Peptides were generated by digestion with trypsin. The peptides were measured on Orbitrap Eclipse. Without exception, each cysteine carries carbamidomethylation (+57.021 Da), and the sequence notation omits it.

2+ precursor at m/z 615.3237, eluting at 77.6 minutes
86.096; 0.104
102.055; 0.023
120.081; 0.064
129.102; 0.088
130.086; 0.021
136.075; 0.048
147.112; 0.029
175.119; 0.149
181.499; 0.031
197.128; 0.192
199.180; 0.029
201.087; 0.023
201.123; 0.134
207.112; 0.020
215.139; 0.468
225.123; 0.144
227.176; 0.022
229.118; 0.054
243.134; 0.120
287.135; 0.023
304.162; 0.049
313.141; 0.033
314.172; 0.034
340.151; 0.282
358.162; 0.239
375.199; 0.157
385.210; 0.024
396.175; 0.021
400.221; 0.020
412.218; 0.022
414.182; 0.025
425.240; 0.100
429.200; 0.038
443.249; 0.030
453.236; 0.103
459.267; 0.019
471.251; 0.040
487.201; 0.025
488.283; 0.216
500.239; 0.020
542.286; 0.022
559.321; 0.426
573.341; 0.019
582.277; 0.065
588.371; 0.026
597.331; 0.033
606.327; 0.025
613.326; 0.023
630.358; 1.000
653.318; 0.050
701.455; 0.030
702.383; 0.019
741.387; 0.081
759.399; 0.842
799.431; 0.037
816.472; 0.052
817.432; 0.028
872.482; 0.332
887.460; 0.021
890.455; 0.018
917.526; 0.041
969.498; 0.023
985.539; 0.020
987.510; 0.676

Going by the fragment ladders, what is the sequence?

Converting the precursor at m/z 615.3237 (2+) to neutral mass gives 1228.633 Da.

We read the y series from the C-terminus, starting from water plus a proton (19.018):
y1 175.119: +156.101 = R
y2 304.162: +129.043 = E
y3 375.199: +71.037 = A
y4 488.283: +113.084 = L/I
y5 559.321: +71.038 = A
y6 630.358: +71.037 = A
y7 759.399: +129.041 = E
y8 872.482: +113.083 = L/I
y9 987.510: +115.028 = D
How far from the last y ion to MH+? 242.13 = a gap (could be E + L/I, or K + N, in either order)

Reading the b ions from the N-terminus, with a proton (1.007) as the start:
b2 243.134: +242.127 = a gap (could be E + L/I, or K + N, in either order)
b3 358.162: +115.028 = D

The steps fix [gap 242.127]DLEAALAER, where a mass stands for residues that they leave open. Any L could be I.

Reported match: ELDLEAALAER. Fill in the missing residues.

EL weighs 242.127, for the gap of 242.127.
The whole peptide comes to 1228.630 Da, against 1228.633 measured.

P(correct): 99%
Assigned peaks: y1 at 175.119 | y2 at 304.162 | y3 at 375.199 | y4 at 488.283 | y5 at 559.321 | y6 at 630.358 | y7 at 759.399 | y8 at 872.482 | y9 at 987.510 | b2 at 243.134 | b3 at 358.162 | y2-NH3 at 287.135 | y6-NH3 at 613.326 | y7-H2O at 741.387 | y9-H2O at 969.498 | b2-H2O at 225.123 | b3-H2O at 340.151 | b4-H2O at 453.236 | b5-H2O at 582.277 | b6-H2O at 653.318 | a1 at 102.055 | a2 at 215.139 | int EA at 201.087 | int LD-CO at 201.123 | int LD at 229.118 | int LEA at 314.172 | int LEAA at 385.210 | int DLEA at 429.200 | immonium L/I at 86.096